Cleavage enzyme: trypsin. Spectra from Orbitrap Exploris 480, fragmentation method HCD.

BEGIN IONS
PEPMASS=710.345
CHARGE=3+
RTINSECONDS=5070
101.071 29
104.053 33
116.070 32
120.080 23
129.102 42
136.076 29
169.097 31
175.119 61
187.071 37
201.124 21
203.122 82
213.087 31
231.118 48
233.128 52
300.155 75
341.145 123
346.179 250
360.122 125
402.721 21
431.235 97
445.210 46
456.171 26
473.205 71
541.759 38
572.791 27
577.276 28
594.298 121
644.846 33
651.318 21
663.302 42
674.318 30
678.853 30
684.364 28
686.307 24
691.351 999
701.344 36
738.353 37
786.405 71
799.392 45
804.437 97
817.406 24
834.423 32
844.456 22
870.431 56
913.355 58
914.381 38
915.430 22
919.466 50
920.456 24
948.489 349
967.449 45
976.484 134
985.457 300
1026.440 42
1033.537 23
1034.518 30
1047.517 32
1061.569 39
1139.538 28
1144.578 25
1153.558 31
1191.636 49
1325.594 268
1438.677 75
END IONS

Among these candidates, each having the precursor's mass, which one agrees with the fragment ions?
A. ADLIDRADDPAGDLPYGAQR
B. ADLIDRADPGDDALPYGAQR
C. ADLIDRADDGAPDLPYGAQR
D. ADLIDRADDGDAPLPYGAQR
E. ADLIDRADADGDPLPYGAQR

ADLIDRADDPAGDLPYGAQR, candidate A.

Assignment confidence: firm, 99%
Annotated peaks: 101.071 (imm. Q) | 136.076 (imm. Y) | 169.097 (int(PA)) | 175.119 (y1) | 187.071 (b2) | 213.087 (int(DP)) | 300.155 (b3) | 341.145 (int(DPAG)) | 346.179 (y6²⁺) | 402.721 (y7²⁺) | 431.235 (y4) | 541.759 (b10²⁺) | 572.791 (y11²⁺) | 577.276 (b11²⁺) | 594.298 (y5) | 663.302 (b13²⁺) | 674.318 (y6-NH3) | 684.364 (b6) | 691.351 (y6) | 804.437 (y7) | 870.431 (b8) | 919.466 (y8) | 967.449 (b9-H2O) | 976.484 (y9) | 985.457 (b9) | 1047.517 (y10) | 1144.578 (y11) | 1325.594 (b13) | 1438.677 (b14)